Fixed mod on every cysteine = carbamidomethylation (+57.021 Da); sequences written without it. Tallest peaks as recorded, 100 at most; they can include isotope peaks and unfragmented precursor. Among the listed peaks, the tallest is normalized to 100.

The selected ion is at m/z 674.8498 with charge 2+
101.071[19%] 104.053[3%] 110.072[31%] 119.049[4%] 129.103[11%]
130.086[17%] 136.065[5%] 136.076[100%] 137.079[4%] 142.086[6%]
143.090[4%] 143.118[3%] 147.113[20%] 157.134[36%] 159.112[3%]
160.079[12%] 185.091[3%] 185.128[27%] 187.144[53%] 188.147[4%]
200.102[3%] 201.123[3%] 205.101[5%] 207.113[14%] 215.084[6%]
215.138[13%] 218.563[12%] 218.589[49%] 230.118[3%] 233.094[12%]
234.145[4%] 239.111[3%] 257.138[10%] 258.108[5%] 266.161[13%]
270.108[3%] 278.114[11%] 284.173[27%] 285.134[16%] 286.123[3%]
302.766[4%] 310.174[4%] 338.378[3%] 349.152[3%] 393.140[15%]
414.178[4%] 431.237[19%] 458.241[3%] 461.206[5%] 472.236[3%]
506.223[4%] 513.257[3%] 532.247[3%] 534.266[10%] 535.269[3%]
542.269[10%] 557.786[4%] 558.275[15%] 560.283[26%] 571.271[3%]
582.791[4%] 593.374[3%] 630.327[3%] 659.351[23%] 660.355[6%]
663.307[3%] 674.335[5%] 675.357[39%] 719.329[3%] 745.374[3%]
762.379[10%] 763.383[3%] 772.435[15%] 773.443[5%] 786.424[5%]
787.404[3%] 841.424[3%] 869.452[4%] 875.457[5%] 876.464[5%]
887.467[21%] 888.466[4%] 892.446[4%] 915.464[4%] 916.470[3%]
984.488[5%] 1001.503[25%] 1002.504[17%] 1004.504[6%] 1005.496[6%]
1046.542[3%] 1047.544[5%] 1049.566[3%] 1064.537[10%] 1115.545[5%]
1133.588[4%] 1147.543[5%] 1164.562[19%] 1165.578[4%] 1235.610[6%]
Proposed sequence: LAYNDLVEFHK (99%)
Calculated monoisotopic mass: 1347.6823 Da
Precursor error: +2.0 ppm
Intensity explained: 54%
Protein match: Presequence protease, mitochondrial (CG3107, Q9V9E3)
Location: 269-279
Organism: Drosophila melanogaster
Annotated peaks: immonium H 110.072, y1-H2O 129.103, y1-NH3 130.086, immonium Y 136.076, immonium Y iso1 137.079, y1 147.113, a2 157.134, b2 185.128, internal-FH-CO 257.138, y2-H2O 266.161, internal-YN 278.114, y2 284.173, internal-FH 285.134, internal-AYN 349.152, internal-YND 393.140, internal-EFH 414.178, y3 431.237, internal-YNDL 506.223, y4-H2O 542.269, y4 560.283, y9 2+ 582.791, y5 659.351, y5 iso1 660.355, y6 772.435, y6 iso1 773.443, y7-H2O 869.452, y7 887.467, y7 iso1 888.466, y8-NH3 984.488, y8 1001.503, y8 iso1 1002.504, y9-NH3 1147.543, y9 1164.562, y10 1235.610

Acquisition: This sample is of Drosophila melanogaster origin. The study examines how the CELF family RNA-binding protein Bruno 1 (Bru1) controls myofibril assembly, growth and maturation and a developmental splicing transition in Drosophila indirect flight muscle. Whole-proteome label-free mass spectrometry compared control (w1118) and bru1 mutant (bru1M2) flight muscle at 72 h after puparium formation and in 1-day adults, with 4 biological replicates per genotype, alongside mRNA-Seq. Recorded for this sample: material: flight muscle. Digestion enzyme: trypsin. Peptides were fragmented with HCD and the spectra were recorded on Q Exactive HF.